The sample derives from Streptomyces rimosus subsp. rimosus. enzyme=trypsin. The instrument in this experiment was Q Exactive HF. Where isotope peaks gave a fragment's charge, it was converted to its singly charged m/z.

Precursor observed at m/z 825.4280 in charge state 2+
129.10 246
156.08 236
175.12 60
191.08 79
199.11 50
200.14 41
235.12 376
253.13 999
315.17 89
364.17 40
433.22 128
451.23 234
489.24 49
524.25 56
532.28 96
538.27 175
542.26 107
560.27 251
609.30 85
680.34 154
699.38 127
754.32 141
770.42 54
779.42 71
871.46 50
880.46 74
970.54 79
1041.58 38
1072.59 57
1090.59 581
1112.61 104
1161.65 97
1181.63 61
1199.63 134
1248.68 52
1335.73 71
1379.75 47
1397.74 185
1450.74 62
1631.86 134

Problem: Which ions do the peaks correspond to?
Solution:
y1: 156.08
internal-PT: 199.11
b2: 200.14
y2-H2O: 235.12
y2: 253.13
b3: 315.17
y4-H2O: 433.22
y4: 451.23
b5: 489.24
a6: 532.28
y5: 538.27
b6-H2O: 542.26
b6: 560.27
y6: 609.30
y7: 680.34
b15++: 699.38
b8: 770.42
y8: 779.42
b9: 871.46
y9: 880.46
b10: 970.54
b11: 1041.58
y11-H2O: 1072.59
y11: 1090.59
b12: 1112.61
y12: 1161.65
b13-H2O: 1181.63
b13: 1199.63
y13: 1248.68
b15-H2O: 1379.75
b15: 1397.74
y15: 1450.74

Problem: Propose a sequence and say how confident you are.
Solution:
1) KADSSAPLTVAASPTPH: 99%

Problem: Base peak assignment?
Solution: The ion observed at m/z 253.13 is y2. It represents the last 2 residues (PH), charge 1+.

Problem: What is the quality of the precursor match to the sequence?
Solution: From the calculated m/z, 825.4283, an error of -0.4 ppm follows.

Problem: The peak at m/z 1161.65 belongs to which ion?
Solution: It is y12 at m/z 1161.65: the last 12 residues (APLTVAASPTPH), charge 1+.